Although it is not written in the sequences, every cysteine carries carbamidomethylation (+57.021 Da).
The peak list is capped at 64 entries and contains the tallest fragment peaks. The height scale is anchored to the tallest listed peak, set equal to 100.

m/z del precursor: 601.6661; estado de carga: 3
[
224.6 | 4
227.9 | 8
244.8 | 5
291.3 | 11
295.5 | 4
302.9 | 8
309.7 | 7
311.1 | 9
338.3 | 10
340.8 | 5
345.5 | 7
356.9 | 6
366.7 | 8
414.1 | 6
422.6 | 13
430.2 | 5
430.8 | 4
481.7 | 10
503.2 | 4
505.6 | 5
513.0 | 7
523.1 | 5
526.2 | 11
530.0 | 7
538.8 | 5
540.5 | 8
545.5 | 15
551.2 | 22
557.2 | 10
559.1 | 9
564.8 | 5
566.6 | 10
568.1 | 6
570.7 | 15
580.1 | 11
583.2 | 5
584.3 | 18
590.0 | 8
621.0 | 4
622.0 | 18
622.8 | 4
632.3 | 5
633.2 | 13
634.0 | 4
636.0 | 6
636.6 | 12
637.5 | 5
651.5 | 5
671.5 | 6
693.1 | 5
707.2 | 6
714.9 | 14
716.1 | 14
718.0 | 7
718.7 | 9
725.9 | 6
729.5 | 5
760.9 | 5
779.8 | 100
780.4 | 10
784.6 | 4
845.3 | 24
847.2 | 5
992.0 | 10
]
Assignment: LMGAEPGDLLVFVADKK
Posterior probability: 0.90
Molecular formula: C82H135N19O24S | Error: +6.5 ppm | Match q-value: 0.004 | From protein: Aspartate--tRNA ligase (aspS, A0A2T5IKC0) | Residues: 383-399 | Neutral mass: 1801.976 Da | Order not shown by the fragments: G3-E5, P6-K17
Ions assigned:
779.8 y15^2
845.3 y16^2
651.5 y12^2

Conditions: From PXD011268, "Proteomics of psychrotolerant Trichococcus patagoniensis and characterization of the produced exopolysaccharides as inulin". The sample was taken from Trichococcus patagoniensis. Experimental condition: strain: DSM 18806T; material: cells; treatment: growth at 0 °C; extract: French press lysate, in-gel tryptic digest; fraction: gel slice b. Protease: trypsin. The fragmentation method was CID, and the measurements were made on LTQ Orbitrap. Fragment tolerance: 0.5 m/z.